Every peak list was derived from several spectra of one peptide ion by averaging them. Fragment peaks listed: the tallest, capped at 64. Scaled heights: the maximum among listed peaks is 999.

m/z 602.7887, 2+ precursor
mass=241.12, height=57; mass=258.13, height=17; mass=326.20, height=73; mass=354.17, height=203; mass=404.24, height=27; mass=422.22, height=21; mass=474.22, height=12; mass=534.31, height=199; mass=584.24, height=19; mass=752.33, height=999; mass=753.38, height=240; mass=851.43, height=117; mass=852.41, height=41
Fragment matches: 752.33: y6 | 753.38: y6 isotope | 354.17: b3 | 534.31: y4 | 851.43: y7 | 326.20: a3 | 241.12: b2 | 852.41: y7 isotope | 404.24: y3-NH3
Peptide candidates:
  Q(pyro)ELVSMLMDR - strong, 90%
Mods: cyclisation to pyroglutamate on Q1
Theoretical neutral mass: 1203.5628 Da
Bond coverage: 4 of 9
Protein: RNA polymerase-associated protein RapA (rapA, P60240)
Position in protein: 401-410

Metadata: The biological material was derived from Escherichia coli. Method used for fragmentation: HCD. Fragment masses are of low resolution, good to about 0.5 m/z.